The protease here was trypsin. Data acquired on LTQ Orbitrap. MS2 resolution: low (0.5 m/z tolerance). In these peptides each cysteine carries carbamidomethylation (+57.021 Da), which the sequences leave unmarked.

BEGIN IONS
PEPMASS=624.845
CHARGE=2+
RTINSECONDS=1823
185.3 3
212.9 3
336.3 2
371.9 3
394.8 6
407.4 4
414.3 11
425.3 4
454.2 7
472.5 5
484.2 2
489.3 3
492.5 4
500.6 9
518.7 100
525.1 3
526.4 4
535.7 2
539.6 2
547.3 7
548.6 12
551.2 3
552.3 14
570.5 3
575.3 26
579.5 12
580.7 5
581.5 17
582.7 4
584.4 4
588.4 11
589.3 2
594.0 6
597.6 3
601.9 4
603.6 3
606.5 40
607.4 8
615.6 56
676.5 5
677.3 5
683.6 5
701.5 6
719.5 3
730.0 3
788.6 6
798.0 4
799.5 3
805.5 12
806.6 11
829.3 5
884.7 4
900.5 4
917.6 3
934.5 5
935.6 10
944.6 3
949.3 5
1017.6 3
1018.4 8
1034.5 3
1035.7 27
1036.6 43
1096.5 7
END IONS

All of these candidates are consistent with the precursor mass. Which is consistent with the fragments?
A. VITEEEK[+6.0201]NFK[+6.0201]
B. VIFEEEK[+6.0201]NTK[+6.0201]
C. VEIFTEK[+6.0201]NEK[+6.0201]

Answer: A
Match counts for b and y ions: 12 for A, 7 for B and 7 for C.

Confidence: 0.99
Peaks accounted for: 185.3 [a2]; 414.3 [y3]; 425.3 [b4-H2O]; 518.7 [y8²⁺]; 548.6 [y4]; 575.3 [y9²⁺]; 615.6 [parent-H2O²⁺]; 701.5 [b6]; 788.6 [y6-H2O]; 917.6 [y7-H2O]; 935.6 [y7]; 1036.6 [y8]